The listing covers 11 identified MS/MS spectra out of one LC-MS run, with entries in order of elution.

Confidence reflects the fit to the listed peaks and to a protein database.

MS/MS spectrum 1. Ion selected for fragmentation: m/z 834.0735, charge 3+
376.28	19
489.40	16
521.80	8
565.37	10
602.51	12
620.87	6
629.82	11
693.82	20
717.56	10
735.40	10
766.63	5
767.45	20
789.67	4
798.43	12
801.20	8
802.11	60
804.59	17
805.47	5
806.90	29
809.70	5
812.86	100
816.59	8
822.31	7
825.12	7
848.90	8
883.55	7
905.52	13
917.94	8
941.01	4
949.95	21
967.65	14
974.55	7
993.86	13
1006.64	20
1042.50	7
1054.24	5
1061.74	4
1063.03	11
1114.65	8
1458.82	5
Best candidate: [TMT6plex]-C[Carbamidomethyl]VC[Carbamidomethyl]QQHSEQM[Oxidation]YSDLIK[TMT6plex], 0.99
Explained intensity: 52% | Organism: Homo sapiens
Fragment annotation: 376.28 y1 | 489.40 y2 | 602.51 y3 | 717.56 y4 | 804.59 y5 | 967.65 y6 | 1114.65 y7 | 1458.82 y10 | 798.43 y11++ | 905.52 b5 | 1042.50 b6 | 521.80 b6++ | 565.37 b7++ | 629.82 b8++ | 693.82 b9++ | 767.45 b10++ | 848.90 b11++ | 949.95 b13++ | 1063.03 b15++ | 789.67 y11-H2O++ | 620.87 b8-H2O++ | 883.55 b12-H2O++ | 941.01 b13-H2O++ | 1054.24 b15-H2O++ | 1006.64 b14++ or y14++ | 805.47 y5 13C

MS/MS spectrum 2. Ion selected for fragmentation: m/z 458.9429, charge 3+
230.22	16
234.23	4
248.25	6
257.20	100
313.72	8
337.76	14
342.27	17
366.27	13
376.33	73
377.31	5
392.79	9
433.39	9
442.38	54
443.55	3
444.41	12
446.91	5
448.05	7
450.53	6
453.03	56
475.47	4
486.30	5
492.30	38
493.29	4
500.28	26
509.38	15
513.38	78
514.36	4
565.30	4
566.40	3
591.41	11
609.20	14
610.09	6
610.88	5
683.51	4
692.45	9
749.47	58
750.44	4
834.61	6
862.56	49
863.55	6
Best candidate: [TMT6plex]-FDVTGIHK[TMT6plex], 0.99
Explained intensity: 84% | Organism: Homo sapiens
Fragment annotation: 376.33 y1 | 513.38 y2 | 257.20 y2++ | 313.72 y3++ | 683.51 y4 | 342.27 y4++ | 392.79 y5++ | 442.38 y6++ | 377.31 b1 | 492.30 b2 | 591.41 b3 | 692.45 b4 | 749.47 b5 | 862.56 b6 | 433.39 y6-H2O++ | 337.76 b4-H2O++ | 366.27 b5-H2O++ | 500.28 b7++ or y7++ | 453.03 precursor-H2O+++ | 493.29 b2 13C | 514.36 y2 13C | 750.44 b5 13C | 863.55 b6 13C

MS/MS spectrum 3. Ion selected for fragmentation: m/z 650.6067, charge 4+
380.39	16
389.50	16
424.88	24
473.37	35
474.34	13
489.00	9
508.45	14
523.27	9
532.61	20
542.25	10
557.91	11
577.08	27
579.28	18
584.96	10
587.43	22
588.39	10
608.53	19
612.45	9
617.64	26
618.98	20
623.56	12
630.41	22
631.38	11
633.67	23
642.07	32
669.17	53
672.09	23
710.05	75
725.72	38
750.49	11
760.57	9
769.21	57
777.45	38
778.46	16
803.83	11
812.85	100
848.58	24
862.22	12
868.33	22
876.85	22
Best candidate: [TMT6plex]-ELGTFAQSSIALHHQYNPK[TMT6plex], 0.99
Explained intensity: 63%
Fragment annotation: 473.37 y2 | 587.43 y3 | 750.49 y4 | 508.45 y6++ | 577.08 y7++ | 669.17 y9++ | 725.72 y10++ | 769.21 y11++ | 812.85 y12++ | 876.85 y13++ | 630.41 b4 | 777.45 b5 | 848.58 b6 | 623.56 b10-H2O++ | 710.05 b17+++ or y17+++ | 474.34 y2 13C | 588.39 y3 13C | 631.38 b4 13C | 778.46 b5 13C

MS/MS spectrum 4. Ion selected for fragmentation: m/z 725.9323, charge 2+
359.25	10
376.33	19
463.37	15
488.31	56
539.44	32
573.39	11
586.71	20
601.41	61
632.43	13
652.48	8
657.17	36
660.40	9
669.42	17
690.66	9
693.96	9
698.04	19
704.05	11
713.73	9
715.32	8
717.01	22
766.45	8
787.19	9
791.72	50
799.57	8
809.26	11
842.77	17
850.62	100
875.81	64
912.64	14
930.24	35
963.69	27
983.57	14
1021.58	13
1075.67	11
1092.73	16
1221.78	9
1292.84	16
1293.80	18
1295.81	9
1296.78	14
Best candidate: [TMT6plex]-EELPTIYK[TMT6plex], 0.99
Explained intensity: 46% | Organism: Homo sapiens
Fragment annotation: 376.33 y1 | 539.44 y2 | 652.48 y3 | 850.62 y5 | 963.69 y6 | 1092.73 y7 | 359.25 b1 | 488.31 b2 | 601.41 b3 | 799.57 b5 | 912.64 b6 | 1075.67 b7 | 573.39 a3 | 717.01 precursor-H2O++

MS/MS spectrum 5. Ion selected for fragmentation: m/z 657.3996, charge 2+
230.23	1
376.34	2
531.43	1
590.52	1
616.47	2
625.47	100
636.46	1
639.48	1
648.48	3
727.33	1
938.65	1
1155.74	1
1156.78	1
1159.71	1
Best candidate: [TMT6plex]-STLM[Oxidation]FLK[TMT6plex], 0.90
Explained intensity: 8% | Organism: Homo sapiens
Fragment annotation: 376.34 y1 | 636.46 y3 | 531.43 b3 | 938.65 b6 | 648.48 precursor-H2O++

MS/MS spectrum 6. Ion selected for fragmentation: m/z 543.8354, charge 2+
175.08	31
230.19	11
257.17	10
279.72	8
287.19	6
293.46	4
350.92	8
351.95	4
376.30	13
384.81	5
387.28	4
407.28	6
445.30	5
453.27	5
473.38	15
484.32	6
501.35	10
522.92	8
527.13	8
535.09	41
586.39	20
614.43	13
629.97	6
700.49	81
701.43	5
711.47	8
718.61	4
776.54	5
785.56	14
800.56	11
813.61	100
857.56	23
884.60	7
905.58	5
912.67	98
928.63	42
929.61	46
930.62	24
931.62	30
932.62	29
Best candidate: [TMT6plex]-GWLNIVR, 0.99
Explained intensity: 61% | Organism: Homo sapiens
Fragment annotation: 175.08 y1 | 387.28 y3 | 501.35 y4 | 614.43 y5 | 800.56 y6 | 287.19 b1 | 473.38 b2 | 586.39 b3 | 700.49 b4 | 813.61 b5 | 912.67 b6 | 257.17 y2-NH3 | 484.32 y4-NH3 | 445.30 a2 | 785.56 a5 | 884.60 a6 | 535.09 precursor-H2O++ | 701.43 b4 13C

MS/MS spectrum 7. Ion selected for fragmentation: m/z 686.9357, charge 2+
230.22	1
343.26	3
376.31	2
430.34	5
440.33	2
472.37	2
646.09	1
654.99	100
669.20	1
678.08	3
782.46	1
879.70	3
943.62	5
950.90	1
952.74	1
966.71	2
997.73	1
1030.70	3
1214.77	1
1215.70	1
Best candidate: [TMT6plex]-LSPPM[Oxidation]LLK[TMT6plex], 0.90
Explained intensity: 15% | Organism: Homo sapiens
Fragment annotation: 376.31 y1 | 943.62 y6 | 1030.70 y7 | 343.26 b1 | 430.34 b2 | 997.73 b7 | 678.08 precursor-H2O++

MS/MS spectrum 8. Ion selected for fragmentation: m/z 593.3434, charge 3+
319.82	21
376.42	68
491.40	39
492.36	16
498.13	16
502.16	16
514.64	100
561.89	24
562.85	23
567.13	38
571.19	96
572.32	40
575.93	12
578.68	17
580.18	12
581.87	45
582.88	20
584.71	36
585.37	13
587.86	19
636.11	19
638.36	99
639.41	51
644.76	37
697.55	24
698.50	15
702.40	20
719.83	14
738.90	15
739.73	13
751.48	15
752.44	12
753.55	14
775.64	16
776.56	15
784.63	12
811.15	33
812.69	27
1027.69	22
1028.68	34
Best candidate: [TMT6plex]-LQLLSNEIM[Oxidation]DK[TMT6plex], 0.99
Explained intensity: 54% | Organism: Homo sapiens
Fragment annotation: 376.42 y1 | 491.40 y2 | 638.36 y3 | 319.82 y3++ | 751.48 y4 | 498.13 y6++ | 697.55 b4 | 784.63 b5 | 1027.69 b7 | 514.64 b7++ | 571.19 b8++ | 644.76 b9++ | 561.89 b8-H2O++ | 492.36 y2 13C | 639.41 y3 13C

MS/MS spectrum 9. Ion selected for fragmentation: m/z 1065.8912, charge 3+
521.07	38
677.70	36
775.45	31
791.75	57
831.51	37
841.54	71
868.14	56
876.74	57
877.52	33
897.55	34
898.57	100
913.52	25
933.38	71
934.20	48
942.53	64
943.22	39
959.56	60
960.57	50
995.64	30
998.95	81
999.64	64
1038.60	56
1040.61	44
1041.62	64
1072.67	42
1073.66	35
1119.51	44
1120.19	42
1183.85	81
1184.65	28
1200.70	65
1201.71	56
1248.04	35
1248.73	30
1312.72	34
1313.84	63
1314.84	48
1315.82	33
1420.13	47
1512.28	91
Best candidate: [TMT6plex]-ETIMAHQPTDVESTLLQLQEQNTAIR, 0.90
Explained intensity: 34% | Organism: Homo sapiens
Fragment annotation: 831.51 y7 | 959.56 y8 | 1072.67 y9 | 1200.70 y10 | 1313.84 y11 | 775.45 b5 | 1040.61 b7 | 521.07 b7++ | 791.75 b12++ | 998.95 b16++ | 1248.04 b20++ | 1073.66 y9 13C | 1201.71 y10 13C | 1314.84 y11 13C

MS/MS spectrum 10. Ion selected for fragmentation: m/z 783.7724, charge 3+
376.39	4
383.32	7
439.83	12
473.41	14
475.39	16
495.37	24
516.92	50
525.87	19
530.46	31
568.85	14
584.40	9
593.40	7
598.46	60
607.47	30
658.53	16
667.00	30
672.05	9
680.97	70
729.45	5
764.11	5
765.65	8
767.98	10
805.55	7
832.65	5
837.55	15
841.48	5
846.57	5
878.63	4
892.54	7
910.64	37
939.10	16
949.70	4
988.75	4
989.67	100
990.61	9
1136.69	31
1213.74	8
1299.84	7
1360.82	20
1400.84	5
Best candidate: [TMT6plex]-IPTSHLATYFPSFQGPK[TMT6plex], 0.99
Explained intensity: 91% | Organism: Homo sapiens
Fragment annotation: 376.39 y1 | 473.41 y2 | 530.46 y3 | 658.53 y4 | 805.55 y5 | 892.54 y6 | 989.67 y7 | 495.37 y7++ | 1136.69 y8 | 568.85 y8++ | 1299.84 y9 | 1400.84 y10 | 765.65 b5 | 383.32 b5++ | 878.63 b6 | 439.83 b6++ | 949.70 b7 | 475.39 b7++ | 525.87 b8++ | 1213.74 b9 | 607.47 b9++ | 1360.82 b10 | 680.97 b10++ | 729.45 b11++ | 846.57 b13++ | 910.64 b14++ | 939.10 b15++ | 516.92 b8-H2O++ | 598.46 b9-H2O++ | 672.05 b10-H2O++ | 764.11 b12-H2O++ | 837.55 b13-H2O++ | 990.61 y7 13C

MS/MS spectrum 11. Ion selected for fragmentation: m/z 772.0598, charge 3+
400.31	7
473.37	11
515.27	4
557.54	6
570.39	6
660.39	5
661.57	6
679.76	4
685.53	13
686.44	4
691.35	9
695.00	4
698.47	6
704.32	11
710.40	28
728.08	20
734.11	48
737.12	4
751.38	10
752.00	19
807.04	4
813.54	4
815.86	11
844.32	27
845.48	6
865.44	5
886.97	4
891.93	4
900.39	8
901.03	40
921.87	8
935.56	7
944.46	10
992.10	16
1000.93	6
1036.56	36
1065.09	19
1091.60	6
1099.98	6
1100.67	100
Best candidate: [TMT6plex]-DDAELAGTEEQLQGLSLAGAP, 0.90
Explained intensity: 17% | Organism: Homo sapiens
Fragment annotation: 515.27 y6 | 813.54 y9 | 660.39 b4 | 844.32 b6 | 695.00 b11++ | 751.38 b12++ | 815.86 b13++ | 900.39 b15++ | 944.46 b16++ | 1099.98 b20++ | 845.48 b6 13C

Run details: The sample was taken from Homo sapiens. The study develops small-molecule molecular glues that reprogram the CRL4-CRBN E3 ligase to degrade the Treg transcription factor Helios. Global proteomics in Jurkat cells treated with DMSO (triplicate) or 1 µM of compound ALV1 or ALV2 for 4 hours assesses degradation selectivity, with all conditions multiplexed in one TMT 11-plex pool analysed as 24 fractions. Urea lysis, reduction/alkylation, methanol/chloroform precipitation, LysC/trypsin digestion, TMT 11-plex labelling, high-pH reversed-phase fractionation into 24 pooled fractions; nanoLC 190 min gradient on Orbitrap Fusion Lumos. Experimental condition: run type: fraction series; strain: Jurkat; material: cells; health: T-cell acute lymphoblastic leukemia cell line; time: 4 hours; tmt channels: vehicle (DMSO) x3, ALV1 1 µM, ALV2 1 µM; fraction: 16. The digestion used trypsin. MS instrument: Orbitrap Fusion Lumos | fragmentation: CID. Fragment m/z values are accurate only to about 0.5.